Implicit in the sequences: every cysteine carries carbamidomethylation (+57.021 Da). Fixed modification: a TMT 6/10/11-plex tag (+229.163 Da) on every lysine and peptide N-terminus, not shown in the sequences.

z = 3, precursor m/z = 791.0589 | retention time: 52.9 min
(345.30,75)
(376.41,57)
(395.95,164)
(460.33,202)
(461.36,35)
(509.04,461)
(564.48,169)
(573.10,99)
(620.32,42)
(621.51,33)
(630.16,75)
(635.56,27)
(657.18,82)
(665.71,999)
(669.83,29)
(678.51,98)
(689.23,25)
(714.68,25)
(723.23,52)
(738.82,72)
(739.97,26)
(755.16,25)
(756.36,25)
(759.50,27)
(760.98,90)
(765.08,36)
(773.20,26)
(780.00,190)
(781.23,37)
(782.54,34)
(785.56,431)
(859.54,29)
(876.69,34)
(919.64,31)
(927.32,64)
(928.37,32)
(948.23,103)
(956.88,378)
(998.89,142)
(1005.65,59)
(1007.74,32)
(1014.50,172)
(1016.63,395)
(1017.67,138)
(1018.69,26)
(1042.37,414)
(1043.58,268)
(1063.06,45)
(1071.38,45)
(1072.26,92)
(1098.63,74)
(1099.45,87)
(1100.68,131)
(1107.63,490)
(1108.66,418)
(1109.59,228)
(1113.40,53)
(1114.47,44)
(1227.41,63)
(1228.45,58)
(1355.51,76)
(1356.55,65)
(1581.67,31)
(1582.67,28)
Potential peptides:
1. DDCCFDANQPEGKK 0.99
Modified residues: only the fixed ones | Calculated monoisotopic mass: 2370.1553 Da | Error: -0.2 ppm | Protein match: Disintegrin and metalloproteinase domain-containing protein 10 (Adam10, O35598) | Protein's organism: Mus musculus | Observed mass: 2370.155 Da | Residues the ladder does not order: G12-K13
Matched peaks:
665.71 y8++
509.04 y5++
1042.37 b6
1016.63 y5
956.88 y12++
460.33 b2 or y4++
780.00 b4
395.95 y3++
998.89 b13++
1017.67 y5 M+1
573.10 y6++
678.51 b9++
1355.51 b9
345.30 b1
630.16 y7++
1356.55 b9 M+1
927.32 b5
1227.41 b8
1228.45 b8 M+1
376.41 y1
1113.40 b7
723.23 y9++
1114.47 b7 M+1
620.32 b3
876.69 y11++
928.37 b5 M+1
1581.67 b11
919.64 y4
1582.67 b11 M+1

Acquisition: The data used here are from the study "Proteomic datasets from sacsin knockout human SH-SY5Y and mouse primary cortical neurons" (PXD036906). Species of origin: Mus musculus. Enzymatic digestion was performed using trypsin. The method of fragmentation was CID. Fragment tolerance: 0.5 m/z.